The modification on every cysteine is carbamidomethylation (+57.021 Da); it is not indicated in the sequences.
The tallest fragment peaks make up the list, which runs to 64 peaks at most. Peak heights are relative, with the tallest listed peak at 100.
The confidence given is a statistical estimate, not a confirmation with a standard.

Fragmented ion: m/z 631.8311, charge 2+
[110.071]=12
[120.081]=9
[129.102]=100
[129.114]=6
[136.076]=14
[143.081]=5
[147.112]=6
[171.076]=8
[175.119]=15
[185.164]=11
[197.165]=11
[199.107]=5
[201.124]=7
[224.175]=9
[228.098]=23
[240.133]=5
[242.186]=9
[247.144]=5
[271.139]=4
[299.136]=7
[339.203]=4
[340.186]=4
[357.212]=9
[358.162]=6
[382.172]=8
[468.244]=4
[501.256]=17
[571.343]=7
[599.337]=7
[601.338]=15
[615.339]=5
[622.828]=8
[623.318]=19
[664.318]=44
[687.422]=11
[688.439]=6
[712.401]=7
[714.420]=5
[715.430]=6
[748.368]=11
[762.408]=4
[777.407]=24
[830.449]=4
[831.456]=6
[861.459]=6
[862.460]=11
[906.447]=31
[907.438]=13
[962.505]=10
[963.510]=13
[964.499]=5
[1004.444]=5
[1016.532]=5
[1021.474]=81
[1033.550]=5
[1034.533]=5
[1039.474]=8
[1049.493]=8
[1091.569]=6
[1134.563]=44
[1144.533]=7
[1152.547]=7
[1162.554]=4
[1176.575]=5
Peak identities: y1 +R = 175.119 | y4 +GT(-h2o)W = 501.256 | y5 +Y = 664.318 | y6 +L = 777.407 | y7 +E = 906.447 | y8 +D = 1021.474 | y9 +L = 1134.563 | b2 +KL = 242.186 | b3 +D = 357.212 | b5 +EL = 599.337 | b6 +Y = 762.408 | y8-NH3 = 1004.444 | b2-H2O = 224.175 | b3-H2O = 339.203 | b3-NH3 = 340.186 | b4-H2O = 468.244 | a5 = 571.343 | precursor-H2O++ = 622.828 | precursor-NH3++ = 623.318 | internal LDE = 358.162 | immonium R = 129.114 | immonium Y = 136.076
Suggested sequence: KLDELYGT(-h2o)WR (85%)
Mods: dehydration on T8; Calculated mass: 1261.6455 Da; Precursor error: +1.7 ppm; Protein match: Large ribosomal subunit protein uL4 (RPL4, P36578); Location: 259-268; Protein's organism: Homo sapiens; Precursor neutral mass: 1261.648 Da; Residues whose order the peaks leave open: G7-W9

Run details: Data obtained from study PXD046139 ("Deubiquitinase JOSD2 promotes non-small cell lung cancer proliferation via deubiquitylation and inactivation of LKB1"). In terms of species, the sample is from Homo sapiens. The sample: material: cell lysate affinity pull-down. Peptides were produced with trypsin as the protease. Mass spectrometer Q Exactive Plus, fragmentation HCD.